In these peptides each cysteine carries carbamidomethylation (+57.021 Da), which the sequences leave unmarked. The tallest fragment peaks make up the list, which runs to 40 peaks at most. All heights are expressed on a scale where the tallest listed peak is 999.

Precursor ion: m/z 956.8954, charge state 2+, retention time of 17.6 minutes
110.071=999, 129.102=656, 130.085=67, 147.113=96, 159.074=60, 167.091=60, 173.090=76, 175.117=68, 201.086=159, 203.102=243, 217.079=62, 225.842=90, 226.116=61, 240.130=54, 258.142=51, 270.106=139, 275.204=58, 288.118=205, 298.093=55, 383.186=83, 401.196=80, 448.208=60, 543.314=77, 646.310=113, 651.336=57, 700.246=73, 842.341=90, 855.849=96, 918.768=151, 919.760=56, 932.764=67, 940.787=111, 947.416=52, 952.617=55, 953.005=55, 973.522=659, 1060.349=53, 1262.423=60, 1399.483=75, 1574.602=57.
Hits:
#1 AESLIHCSQCENSGHPS - 90%
Mods: only the fixed ones | Calculated mass: 1911.7840 Da | Share of listed intensity explained: 37% | Precursor neutral mass: 1911.776 Da | Residues whose order the peaks leave open: A1-E2, L4-H15, P16-S17
Peaks accounted for:
203.102: y2
201.086: b2
288.118: b3
855.849: b15^2+
270.106: b3-H2O
173.090: a2
217.079: internal ES
298.093: internal HC
110.071: H immonium

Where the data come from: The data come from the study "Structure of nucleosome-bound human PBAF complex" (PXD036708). The sample under study is from Homo sapiens. Experimental condition: strain: Expi293F; material: purified recombinant PBAF complex bound to acetylated nucleosome; treatment: DSS cross-linking with ADP-BeF3. enzyme=trypsin. The fragmentation method was HCD, and the measurements were made on Q Exactive.